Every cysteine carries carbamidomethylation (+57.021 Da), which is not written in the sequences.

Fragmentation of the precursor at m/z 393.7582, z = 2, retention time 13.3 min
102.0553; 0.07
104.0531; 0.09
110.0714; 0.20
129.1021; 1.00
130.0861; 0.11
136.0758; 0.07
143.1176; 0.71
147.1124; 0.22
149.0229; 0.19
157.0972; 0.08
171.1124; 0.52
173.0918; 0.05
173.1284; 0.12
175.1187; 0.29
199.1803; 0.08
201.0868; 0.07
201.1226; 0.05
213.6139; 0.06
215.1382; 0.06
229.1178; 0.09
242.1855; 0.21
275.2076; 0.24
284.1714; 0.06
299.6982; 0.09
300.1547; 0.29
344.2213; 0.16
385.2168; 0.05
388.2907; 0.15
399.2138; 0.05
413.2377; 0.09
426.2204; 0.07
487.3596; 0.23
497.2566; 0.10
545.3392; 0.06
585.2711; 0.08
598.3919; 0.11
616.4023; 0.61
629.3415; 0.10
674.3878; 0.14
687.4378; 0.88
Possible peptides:
- VAEVLKK, probability 99%
Monoisotopic mass: 785.5011 Da
Mass error: +1.0 ppm
Explained intensity: 75%
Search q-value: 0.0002
Neutral mass: 785.502 Da
Identified fragments: 129.1021 y1-H2O, 687.4378 y6, 143.1176 a2, 616.4023 y5, 171.1124 b2, 300.1547 b3, 275.2076 y2, 487.3596 y4, 147.1124 y1, 242.1855 int LK, 344.2213 y6 2+, 388.2907 y3, 598.3919 y5-H2O, 130.0861 y1-NH3, 413.2377 int AEVL, 229.1178 int EV, 299.6982 y5-H2O 2+, 201.0868 int AE, 102.0553 immonium E, 201.1226 int EV-CO, 173.0918 int AE-CO

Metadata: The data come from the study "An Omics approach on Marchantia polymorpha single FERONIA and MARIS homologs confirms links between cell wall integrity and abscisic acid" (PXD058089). Derived from Marchantia polymorpha. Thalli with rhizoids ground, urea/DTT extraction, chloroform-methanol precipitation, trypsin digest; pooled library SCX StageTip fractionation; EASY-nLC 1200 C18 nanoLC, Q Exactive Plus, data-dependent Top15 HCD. Sample details: run type: fraction series; material: thallus with rhizoids; pooled conditions: Tak-1, Tak-2, Mpfer-1, Mpmri-1; extract: strong cation exchange fractionation; fraction: SCX fraction 8. Cleavage enzyme: trypsin. MS/MS on Q Exactive Plus, fragmentation by HCD.